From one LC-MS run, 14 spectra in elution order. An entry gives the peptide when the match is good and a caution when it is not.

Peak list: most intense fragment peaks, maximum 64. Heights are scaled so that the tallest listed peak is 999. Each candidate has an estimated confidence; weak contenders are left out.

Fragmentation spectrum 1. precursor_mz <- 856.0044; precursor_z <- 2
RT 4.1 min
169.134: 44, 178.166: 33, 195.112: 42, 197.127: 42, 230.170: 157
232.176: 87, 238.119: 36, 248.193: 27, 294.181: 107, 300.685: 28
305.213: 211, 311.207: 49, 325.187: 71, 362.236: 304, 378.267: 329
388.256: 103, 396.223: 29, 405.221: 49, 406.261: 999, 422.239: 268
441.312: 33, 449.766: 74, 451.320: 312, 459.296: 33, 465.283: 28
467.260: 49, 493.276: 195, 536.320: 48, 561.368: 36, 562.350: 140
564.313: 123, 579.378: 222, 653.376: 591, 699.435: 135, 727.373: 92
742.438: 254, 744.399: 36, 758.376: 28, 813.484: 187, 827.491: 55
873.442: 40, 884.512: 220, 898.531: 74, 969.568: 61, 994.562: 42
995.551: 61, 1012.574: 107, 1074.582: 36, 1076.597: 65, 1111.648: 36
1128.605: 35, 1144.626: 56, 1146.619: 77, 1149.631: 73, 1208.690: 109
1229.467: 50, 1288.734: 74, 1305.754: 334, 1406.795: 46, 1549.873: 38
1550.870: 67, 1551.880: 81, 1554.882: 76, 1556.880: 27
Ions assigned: {"int PV-CO": 169.134, "int PP": 195.112, "int PV": 197.127, "int PPV": 294.181, "intact tag": 305.213, "int PVQ": 325.187, "a1": 378.267, "int PVQA": 396.223, "b1": 406.261, "int PPVQ": 422.239, "y1": 451.320, "int PVQAA": 467.260, "int PPVQA": 493.276, "y2-H2O": 561.368, "y2-NH3": 562.350, "int PPVQAA": 564.313, "y2": 579.378, "y9++": 653.376, "b4": 699.435, "y3": 742.438, "y4": 813.484, "b5": 827.491, "y5": 884.512, "b6": 898.531, "b7": 969.568, "y6-NH3": 995.551, "y6": 1012.574, "y7": 1111.648, "y8": 1208.690, "y9-NH3": 1288.734, "y9": 1305.754}
Likeliest peptide: [TMTpro]-TPPVQAAYQK[TMTpro] [almost certain]
From protein: Hemoglobin subunit beta (HBB, P68871)
Observed mass: 1709.994 Da

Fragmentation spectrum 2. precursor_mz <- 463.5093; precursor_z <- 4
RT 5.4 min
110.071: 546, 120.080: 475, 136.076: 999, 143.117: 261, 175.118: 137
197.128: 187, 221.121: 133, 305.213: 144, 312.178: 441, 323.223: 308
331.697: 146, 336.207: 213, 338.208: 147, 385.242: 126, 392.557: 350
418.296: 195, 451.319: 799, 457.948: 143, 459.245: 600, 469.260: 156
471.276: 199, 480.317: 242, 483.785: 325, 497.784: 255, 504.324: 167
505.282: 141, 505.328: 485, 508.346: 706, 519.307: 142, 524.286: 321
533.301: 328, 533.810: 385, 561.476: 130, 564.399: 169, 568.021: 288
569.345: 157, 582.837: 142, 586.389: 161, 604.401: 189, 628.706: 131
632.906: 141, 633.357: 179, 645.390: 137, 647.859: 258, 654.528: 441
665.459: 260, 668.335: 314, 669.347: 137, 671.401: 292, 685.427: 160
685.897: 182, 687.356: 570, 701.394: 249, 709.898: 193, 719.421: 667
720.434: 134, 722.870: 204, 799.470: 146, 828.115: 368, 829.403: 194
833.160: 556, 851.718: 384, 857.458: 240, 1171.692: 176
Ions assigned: {"H immonium": 110.071, "F immonium": 120.080, "y1": 175.118, "intact tag": 305.213, "y2": 312.178, "y3": 459.245, "b7++": 497.784, "b8++": 533.301, "b9++": 582.837, "y5-H2O": 669.347, "y5": 687.356, "y7": 857.458}
Likeliest peptide: [TMTpro]-Q[Ammonia-loss]LLGSAHAVEVFHR [less likely]
Observed mass: 1850.008 Da

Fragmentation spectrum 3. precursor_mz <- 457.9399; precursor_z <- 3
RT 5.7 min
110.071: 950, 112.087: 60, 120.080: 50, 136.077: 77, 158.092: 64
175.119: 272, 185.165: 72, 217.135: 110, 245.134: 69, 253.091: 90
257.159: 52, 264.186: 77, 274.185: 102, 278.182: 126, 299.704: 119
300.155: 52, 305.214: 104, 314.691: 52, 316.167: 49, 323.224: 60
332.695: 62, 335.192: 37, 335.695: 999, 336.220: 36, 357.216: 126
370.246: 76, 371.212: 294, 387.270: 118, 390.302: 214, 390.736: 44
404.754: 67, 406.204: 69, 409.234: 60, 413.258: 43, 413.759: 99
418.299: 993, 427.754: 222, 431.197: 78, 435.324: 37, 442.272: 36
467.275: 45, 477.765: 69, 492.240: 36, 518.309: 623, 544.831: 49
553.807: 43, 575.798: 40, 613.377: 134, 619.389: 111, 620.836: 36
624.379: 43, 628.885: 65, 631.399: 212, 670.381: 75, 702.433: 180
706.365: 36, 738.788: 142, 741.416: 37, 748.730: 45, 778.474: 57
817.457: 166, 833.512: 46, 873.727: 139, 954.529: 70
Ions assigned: {"H immonium": 110.071, "R-NH3 immonium": 112.087, "y1-NH3": 158.092, "y1": 175.119, "int HD": 253.091, "y2-NH3": 257.159, "y2": 274.185, "b2++": 278.182, "int DAI": 300.155, "intact tag": 305.214, "int AIM": 316.167, "b3++": 335.695, "y3-NH3": 370.246, "b4++": 371.212, "y3": 387.270, "a1": 390.302, "y7++": 409.234, "b1": 418.299, "b5++": 427.754, "int DAIM": 431.197, "y8++": 477.765, "y4": 518.309, "y5": 631.399, "b3": 670.381, "y6": 702.433, "b4": 741.416, "y7": 817.457, "y8": 954.529}
Likeliest peptide: [TMTpro]-LHDAIMIVR [almost certain]
From protein: T-complex protein 1 subunit eta (CCT7, Q99832)
Observed mass: 1370.798 Da

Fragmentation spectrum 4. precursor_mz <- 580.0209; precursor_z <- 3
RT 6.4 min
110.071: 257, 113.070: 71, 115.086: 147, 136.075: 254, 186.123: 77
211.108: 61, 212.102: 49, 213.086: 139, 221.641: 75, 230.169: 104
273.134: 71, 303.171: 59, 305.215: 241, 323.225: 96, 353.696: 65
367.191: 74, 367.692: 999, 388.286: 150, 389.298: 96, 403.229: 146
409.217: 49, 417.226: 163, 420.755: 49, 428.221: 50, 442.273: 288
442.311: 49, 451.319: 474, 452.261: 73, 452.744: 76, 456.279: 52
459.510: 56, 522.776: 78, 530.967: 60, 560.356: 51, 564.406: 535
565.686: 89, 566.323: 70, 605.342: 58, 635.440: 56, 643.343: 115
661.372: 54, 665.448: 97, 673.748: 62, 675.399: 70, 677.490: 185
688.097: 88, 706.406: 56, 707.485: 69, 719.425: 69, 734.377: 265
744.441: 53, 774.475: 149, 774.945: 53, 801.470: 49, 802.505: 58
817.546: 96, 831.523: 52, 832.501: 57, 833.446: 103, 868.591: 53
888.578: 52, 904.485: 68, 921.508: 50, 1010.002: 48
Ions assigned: {"H immonium": 110.071, "Y immonium": 136.075, "b1++": 221.641, "b2++": 303.171, "intact tag": 305.215, "b3++": 367.692, "b4++": 417.226, "b1": 442.273, "y1": 451.319, "b5++": 452.744, "y2": 564.406, "b2": 605.342, "y3": 677.490, "b3": 734.377, "b4": 833.446, "b5": 904.485}
Likeliest peptide: [TMTpro]-HYEVARLLK[TMTpro] as its M+1 isotope [highly likely]
From protein: PDZ domain-containing protein GIPC1 (GIPC1, O14908)
Observed mass: 1737.041 Da (M+1 peak)

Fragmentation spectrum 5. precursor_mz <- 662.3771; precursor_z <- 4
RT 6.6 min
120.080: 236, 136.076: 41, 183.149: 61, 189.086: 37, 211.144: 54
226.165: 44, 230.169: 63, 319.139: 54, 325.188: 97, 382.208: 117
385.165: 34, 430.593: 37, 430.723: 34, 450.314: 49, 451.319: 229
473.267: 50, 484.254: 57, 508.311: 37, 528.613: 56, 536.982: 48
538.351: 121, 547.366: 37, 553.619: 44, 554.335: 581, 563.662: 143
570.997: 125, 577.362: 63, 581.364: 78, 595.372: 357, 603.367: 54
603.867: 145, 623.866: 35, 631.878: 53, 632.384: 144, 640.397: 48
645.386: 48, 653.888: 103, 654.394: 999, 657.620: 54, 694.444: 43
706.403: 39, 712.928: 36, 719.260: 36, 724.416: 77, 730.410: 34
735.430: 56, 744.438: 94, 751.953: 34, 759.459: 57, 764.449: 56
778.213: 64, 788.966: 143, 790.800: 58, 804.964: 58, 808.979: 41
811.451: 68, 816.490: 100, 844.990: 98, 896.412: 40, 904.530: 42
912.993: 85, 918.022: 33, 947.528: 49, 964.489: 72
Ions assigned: {"F immonium": 120.080, "int PL-CO": 183.149, "int PL": 211.144, "y1++": 226.165, "int NGF": 319.139, "int PLN": 325.188, "int PLNG": 382.208, "y1": 451.319, "y2": 538.351, "b5++": 554.335, "y3-H2O": 577.362, "y3": 595.372, "b6++": 603.867, "b7-H2O++": 645.386, "b7++": 654.394, "y4-H2O": 706.403, "y4": 724.416, "b9++": 759.459, "y5": 811.451, "b10++": 816.490, "b11++": 844.990}
Likeliest peptide: [TMTpro]-SK[TMTpro]PADVTPLNGFSEGSK[TMTpro] [almost certain]
From protein: Microtubule-associated protein 1B (MAP1B, P46821)
Observed mass: 2645.479 Da

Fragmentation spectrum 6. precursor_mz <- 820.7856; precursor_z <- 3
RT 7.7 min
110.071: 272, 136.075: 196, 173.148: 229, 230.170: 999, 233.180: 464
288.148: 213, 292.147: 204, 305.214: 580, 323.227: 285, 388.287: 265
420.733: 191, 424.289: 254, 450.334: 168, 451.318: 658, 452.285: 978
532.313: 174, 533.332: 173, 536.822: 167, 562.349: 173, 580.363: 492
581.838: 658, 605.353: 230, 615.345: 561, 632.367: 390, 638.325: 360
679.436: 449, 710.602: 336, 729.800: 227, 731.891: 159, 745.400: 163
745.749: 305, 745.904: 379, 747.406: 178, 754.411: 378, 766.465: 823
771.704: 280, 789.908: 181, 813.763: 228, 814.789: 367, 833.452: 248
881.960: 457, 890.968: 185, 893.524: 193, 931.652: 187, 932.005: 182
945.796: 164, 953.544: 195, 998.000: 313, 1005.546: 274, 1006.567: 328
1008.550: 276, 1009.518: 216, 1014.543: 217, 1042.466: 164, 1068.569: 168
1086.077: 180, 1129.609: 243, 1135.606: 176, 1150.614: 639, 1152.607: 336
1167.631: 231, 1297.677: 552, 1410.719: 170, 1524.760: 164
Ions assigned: {"Y immonium": 136.075, "intact tag": 305.214, "a1": 424.289, "y1": 451.318, "b1": 452.285, "y2-H2O": 562.349, "y2": 580.363, "b4++": 581.838, "b2": 615.345, "y3": 679.436, "b8-NH3++": 745.400, "b8-NH3++ isotope": 745.904, "y4": 766.465, "b10-NH3++": 881.960, "y8-NH3": 1150.614, "y8": 1167.631}
Likeliest peptide: [TMTpro]-FYK[TMTpro]N[Deamidated]EGGTWSVEK[TMTpro] as its M+2 isotope [highly likely]
From protein: Methanethiol oxidase (SELENBP1, Q13228)
Observed mass: 2459.335 Da (M+2 peak)

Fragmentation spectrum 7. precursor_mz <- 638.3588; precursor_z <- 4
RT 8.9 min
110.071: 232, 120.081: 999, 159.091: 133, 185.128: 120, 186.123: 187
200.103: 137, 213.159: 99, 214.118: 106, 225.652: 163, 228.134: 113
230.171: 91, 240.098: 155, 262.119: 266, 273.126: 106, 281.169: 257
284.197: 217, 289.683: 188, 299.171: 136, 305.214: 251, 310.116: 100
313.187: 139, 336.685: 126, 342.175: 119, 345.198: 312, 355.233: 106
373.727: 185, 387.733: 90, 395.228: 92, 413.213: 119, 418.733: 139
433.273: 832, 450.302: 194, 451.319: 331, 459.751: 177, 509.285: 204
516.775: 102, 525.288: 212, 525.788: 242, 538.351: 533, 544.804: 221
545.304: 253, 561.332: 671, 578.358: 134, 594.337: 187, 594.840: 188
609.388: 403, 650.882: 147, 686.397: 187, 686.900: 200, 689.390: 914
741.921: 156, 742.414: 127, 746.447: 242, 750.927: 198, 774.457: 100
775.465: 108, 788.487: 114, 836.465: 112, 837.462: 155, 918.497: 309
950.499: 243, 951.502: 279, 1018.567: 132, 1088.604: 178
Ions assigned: {"H immonium": 110.071, "F immonium": 120.081, "int AL": 185.128, "int NV-CO": 186.123, "int QA": 200.103, "int LV": 213.159, "int NV": 214.118, "int VQ": 228.134, "int FN": 262.119, "int ALV": 284.197, "int VQA": 299.171, "intact tag": 305.214, "int GDH": 310.116, "int QAL": 313.187, "int NVQ": 342.175, "int ALVA": 355.233, "y4++": 373.727, "int NVQA": 413.213, "b1": 433.273, "y1": 451.319, "y6++": 459.751, "y7++": 509.285, "y2": 538.351, "y8++": 544.804, "y8++ isotope": 545.304, "b2": 561.332, "y9++": 594.337, "y9++ isotope": 594.840, "y3": 609.388, "y10++": 650.882, "y11++": 686.397, "y11++ isotope": 686.900, "b3": 689.390, "y12-NH3++": 741.921, "y4": 746.447, "b4": 836.465, "b4 isotope": 837.462, "y6": 918.497, "b5": 950.499, "b5 isotope": 951.502, "y8": 1088.604}
Likeliest peptide: [TMTpro]-QQQFNVQALVAVGDHASK[TMTpro] as its M+2 isotope [almost certain]
From protein: Aspartate--tRNA ligase, cytoplasmic (DARS1, P14868)
Observed mass: 2549.406 Da (M+2 peak)

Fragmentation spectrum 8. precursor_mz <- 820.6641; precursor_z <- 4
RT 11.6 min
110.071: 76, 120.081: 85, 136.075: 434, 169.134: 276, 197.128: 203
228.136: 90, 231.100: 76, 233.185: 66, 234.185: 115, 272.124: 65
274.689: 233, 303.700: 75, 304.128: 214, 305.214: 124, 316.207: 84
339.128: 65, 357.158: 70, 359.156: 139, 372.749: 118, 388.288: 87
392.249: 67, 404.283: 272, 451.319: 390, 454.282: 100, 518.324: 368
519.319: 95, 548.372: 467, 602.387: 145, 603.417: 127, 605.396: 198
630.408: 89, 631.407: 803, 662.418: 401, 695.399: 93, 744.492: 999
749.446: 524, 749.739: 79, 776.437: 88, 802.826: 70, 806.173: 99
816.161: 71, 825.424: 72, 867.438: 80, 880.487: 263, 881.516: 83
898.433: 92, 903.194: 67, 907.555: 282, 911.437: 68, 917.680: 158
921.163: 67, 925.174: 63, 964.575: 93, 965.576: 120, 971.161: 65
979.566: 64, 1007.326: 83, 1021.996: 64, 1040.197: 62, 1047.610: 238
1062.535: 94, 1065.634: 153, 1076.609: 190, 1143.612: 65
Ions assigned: {"Y immonium": 136.075, "int PV-CO": 169.134, "int PV": 197.128, "int NL": 228.136, "y2++": 274.689, "intact tag": 305.214, "int C[Carbamidomethyl]PV": 357.158, "int TEQ": 359.156, "b1": 404.283, "y1": 451.319, "b2": 518.324, "y2": 548.372, "a3": 603.417, "y3": 605.396, "b3": 631.407, "y4": 662.418, "b4": 744.492, "y5": 749.446, "precursor-NH3++++": 816.161, "y6": 880.487, "b5": 907.555, "b6": 964.575, "b6 isotope": 965.576, "y7": 979.566, "b7-H2O": 1047.610, "b7": 1065.634, "y8": 1076.609}
Likeliest peptide: [TMTpro]-VNLIYGTISDGC[Carbamidomethyl]TEQSC[Carbamidomethyl]PVMSGGPK[TMTpro] as its M+1 isotope [almost certain]
From protein: MOB kinase activator 3A (MOB3A, Q96BX8)
Observed mass: 3278.627 Da (M+1 peak)

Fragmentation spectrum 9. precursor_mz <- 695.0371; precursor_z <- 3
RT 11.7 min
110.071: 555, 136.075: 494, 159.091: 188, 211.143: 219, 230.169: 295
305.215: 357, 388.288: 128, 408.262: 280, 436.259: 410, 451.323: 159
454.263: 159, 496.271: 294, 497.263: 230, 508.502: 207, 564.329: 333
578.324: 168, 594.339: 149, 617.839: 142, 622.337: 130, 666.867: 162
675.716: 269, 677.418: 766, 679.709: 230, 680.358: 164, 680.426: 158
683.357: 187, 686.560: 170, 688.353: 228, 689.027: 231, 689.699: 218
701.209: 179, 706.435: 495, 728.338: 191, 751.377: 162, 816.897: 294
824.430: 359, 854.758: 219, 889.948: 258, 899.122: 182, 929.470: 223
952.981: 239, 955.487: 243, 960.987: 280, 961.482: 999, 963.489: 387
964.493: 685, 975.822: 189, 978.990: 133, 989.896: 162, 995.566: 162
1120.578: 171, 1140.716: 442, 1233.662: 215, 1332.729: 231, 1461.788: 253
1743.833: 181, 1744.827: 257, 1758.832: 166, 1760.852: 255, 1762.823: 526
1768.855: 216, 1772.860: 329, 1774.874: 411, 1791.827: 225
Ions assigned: {"W immonium": 159.091, "intact tag": 305.215, "a1": 408.262, "b1": 436.259, "y1": 451.323, "a2": 594.339, "b2": 622.337, "y9++": 666.867, "y3": 680.426, "precursor-H2O+++": 689.027, "b3": 751.377, "y11++": 824.430, "y7": 1120.578, "y8": 1233.662, "y9": 1332.729, "y10": 1461.788}
Likeliest peptide: [TMTpro]-MWEVLESTTQTK[TMTpro] plus a sodium ion in place of a proton (+21.982 Da), site not determined [highly likely]
From protein: Spectrin beta chain, non-erythrocytic 1 (SPTBN1, Q01082)
Observed mass: 2082.089 Da

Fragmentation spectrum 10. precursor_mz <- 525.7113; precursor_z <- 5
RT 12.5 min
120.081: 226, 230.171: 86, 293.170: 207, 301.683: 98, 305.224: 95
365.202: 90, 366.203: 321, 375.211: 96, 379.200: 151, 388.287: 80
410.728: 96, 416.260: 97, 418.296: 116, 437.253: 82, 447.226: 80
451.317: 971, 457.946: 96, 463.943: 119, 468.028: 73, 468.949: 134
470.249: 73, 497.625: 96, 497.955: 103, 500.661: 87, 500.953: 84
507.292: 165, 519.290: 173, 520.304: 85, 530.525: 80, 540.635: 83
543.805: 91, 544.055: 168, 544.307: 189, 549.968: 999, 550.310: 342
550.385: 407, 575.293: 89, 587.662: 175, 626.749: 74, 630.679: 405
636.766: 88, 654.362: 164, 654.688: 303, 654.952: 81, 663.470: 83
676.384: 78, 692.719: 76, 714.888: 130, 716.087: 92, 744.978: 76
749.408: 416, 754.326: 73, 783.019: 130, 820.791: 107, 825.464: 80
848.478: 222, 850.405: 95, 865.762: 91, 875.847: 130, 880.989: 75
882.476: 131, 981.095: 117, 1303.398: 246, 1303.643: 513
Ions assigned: {"b3++": 379.200, "y1": 451.317, "b6+++": 463.943, "b5-H2O++": 470.249, "b8+++": 549.968, "y2": 550.385, "b9+++": 587.662, "b10+++": 630.679, "b11+++": 654.362, "y3": 663.470, "b9++": 880.989}
Likeliest peptide: [TMTpro]-WHESIK[TMTpro]EELEALVK[TMTpro] as its M+1 isotope [almost certain]
From protein: Dihydropyrimidinase-related protein 4 (DPYSL4, O14531)
Observed mass: 2623.520 Da (M+1 peak)

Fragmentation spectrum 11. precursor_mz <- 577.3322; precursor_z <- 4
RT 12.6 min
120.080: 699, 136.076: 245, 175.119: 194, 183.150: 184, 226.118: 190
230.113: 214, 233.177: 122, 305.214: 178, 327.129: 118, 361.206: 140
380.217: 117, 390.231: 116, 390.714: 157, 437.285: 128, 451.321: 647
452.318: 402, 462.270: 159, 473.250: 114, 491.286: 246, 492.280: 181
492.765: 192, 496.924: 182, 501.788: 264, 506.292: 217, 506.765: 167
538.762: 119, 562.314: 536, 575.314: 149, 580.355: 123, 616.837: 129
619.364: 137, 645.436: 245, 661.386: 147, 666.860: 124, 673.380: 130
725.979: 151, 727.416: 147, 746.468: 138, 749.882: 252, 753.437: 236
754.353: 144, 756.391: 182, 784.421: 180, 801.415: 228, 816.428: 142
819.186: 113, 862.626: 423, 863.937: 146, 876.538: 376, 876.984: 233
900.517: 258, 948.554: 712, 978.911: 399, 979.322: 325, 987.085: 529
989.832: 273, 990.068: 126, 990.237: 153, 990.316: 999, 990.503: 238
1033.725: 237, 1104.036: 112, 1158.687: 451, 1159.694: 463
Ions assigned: {"Y immonium": 136.076, "y1": 175.119, "intact tag": 305.214, "b2": 491.286, "b3": 562.314, "b4": 661.386, "y6-H2O": 746.468, "b7-H2O": 900.517, "y8": 948.554, "y10": 1158.687, "y10 isotope": 1159.694}
Likeliest peptide: [TMTpro]-GEAVGSITQPLPSSYLIIR as its M+1 isotope [about even]
Observed mass: 2305.300 Da (M+1 peak)

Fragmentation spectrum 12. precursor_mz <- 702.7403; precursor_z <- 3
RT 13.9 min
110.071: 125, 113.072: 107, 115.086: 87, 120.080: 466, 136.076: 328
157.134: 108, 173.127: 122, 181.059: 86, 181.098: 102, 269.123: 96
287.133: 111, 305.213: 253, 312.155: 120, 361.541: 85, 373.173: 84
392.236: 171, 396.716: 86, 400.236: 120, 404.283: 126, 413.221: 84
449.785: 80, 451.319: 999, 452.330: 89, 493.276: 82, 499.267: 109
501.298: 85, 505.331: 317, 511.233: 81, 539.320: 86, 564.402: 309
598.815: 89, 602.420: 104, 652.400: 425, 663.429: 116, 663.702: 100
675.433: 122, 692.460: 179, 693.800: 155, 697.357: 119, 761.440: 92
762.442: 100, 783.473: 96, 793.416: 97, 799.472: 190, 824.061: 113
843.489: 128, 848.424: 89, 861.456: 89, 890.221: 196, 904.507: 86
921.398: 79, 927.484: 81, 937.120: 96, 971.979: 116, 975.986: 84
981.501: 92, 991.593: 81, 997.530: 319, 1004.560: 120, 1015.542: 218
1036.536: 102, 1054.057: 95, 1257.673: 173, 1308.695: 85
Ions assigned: {"F immonium": 120.080, "intact tag": 305.213, "y1": 451.319, "b2": 505.331, "y2": 564.402, "b3": 652.400, "y3-H2O": 675.433, "b4": 799.472, "b6-H2O": 997.530, "b6": 1015.542, "b8": 1257.673}
Likeliest peptide: [TMTpro]-TVFFESLERQ[Deamidated]LK[TMTpro] [about even]; alternatively [TMTpro]-TVFFESLERQLK[TMTpro] as its M+1 isotope [less likely]
The extra dalton could be deamidation or an isotope peak.
From protein: Ubiquitin-like modifier-activating enzyme 6 (UBA6, A0AVT1)
Observed mass: 2105.199 Da

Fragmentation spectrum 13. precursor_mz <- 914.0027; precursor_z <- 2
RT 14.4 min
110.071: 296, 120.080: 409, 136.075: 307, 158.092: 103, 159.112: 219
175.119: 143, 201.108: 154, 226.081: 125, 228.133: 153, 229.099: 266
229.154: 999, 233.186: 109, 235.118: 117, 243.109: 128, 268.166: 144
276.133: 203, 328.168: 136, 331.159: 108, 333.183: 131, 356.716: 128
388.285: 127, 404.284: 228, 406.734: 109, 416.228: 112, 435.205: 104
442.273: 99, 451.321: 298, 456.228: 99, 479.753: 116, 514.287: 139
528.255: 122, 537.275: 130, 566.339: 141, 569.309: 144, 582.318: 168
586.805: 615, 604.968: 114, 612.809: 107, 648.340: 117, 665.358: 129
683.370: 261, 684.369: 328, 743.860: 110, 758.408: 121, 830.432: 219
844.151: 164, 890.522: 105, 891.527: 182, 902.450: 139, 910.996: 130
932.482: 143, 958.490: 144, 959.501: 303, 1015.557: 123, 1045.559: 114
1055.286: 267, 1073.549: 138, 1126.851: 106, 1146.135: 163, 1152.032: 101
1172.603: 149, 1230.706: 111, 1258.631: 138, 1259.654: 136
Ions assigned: {"F immonium": 120.080, "Y immonium": 136.075, "y2": 229.154, "b3": 582.318, "b4-H2O": 665.358, "b4": 683.370, "b5": 830.432, "b6": 958.490, "b9": 1258.631}
Likeliest peptide: [TMTpro]-YGGTFQNVSVQLPI [more likely than not]
Observed mass: 1825.991 Da

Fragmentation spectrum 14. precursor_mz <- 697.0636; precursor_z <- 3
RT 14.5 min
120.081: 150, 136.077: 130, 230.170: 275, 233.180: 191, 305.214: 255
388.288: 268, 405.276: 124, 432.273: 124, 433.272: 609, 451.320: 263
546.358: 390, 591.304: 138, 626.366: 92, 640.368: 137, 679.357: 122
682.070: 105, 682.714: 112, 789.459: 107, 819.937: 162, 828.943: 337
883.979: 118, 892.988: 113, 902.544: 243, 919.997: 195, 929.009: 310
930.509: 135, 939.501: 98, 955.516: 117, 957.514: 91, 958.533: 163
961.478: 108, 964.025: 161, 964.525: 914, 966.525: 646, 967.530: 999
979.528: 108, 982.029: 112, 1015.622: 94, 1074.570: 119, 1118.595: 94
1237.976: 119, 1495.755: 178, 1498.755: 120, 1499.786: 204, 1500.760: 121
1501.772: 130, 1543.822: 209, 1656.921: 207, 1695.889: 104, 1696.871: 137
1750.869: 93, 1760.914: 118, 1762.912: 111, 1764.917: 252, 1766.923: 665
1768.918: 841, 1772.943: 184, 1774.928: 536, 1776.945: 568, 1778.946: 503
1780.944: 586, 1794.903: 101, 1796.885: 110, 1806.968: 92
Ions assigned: {"intact tag": 305.214, "a1": 405.276, "b1": 433.272, "y1": 451.320, "b2": 546.358, "b4": 789.459, "b5": 902.544, "y5": 961.478, "b6": 1015.622, "y6": 1074.570, "y10": 1543.822, "y11": 1656.921}
Likeliest peptide: [TMTpro]-QLWGLLIEETEK[TMTpro] and a sodium ion in place of a proton (+21.982 Da), position not fixed by the fragments [highly likely]
From protein: Spectrin beta chain, non-erythrocytic 1 (SPTBN1, Q01082)
Observed mass: 2088.169 Da

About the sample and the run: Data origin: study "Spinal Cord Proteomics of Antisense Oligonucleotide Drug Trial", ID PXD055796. Organism of origin: Homo sapiens. Post-mortem spinal cord tissue from C9orf72 ALS patients treated with the antisense oligonucleotide BIIB078, untreated C9orf72 ALS cases and controls was profiled by global proteomics to assess target engagement and proteome changes. Samples were TMT-multiplexed in two batches, each fractionated offline by high-pH reversed-phase chromatography. Enzyme: trypsin. Spectra were acquired by HCD fragmentation; the instrument was Orbitrap Astral.